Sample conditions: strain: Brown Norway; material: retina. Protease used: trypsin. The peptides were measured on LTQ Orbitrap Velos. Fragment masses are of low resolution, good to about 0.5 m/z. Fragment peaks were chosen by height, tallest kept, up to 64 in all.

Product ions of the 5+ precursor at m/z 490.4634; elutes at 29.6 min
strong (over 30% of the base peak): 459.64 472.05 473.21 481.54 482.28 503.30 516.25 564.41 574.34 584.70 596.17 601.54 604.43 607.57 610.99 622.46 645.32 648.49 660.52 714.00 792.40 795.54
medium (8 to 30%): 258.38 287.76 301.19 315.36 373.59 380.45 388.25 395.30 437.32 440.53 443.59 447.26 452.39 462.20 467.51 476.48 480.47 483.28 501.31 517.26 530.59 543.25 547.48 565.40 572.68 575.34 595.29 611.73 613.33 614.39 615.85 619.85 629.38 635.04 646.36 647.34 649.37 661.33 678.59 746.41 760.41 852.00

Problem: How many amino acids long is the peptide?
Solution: A total of 22 residues.

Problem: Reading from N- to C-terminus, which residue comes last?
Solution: Lysine (K).

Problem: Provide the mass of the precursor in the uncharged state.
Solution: The expression (m/z − 1.00728) × 5 evaluates to 2447.281 Da.

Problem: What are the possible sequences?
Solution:
- IHHGAIEDKQPEAYLTAADLKK - 99%

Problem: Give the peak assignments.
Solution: 645.32 y6+, 660.52 y12++, 574.34 y5+, 607.57 y16+++, 516.25 b5+, 795.54 b14++, 714.00 b13++, 564.41 y15+++, 503.30 y4+, 646.36 y6+ isotope, 746.41 y7+, 388.25 y3+, 501.31 b9++, 547.48 y10++, 611.73 y11++, 315.36 b6++, 437.32 b8++, 575.34 y5+ isotope, 629.38 b6+, 517.26 b5+ isotope, 852.00 b15++, 678.59 b12++

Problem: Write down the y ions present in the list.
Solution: y3, y4, y5, y6, y7, y10, y11, y12, y15 and y16.

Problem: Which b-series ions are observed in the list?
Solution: b5, b6, b8, b9, b12, b13, b14 and b15.

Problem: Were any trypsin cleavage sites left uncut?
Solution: 2, located after K9 and K21.

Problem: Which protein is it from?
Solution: Interphotoreceptor matrix proteoglycan 1 (Impg1, Q9ET62), residues 341 to 362.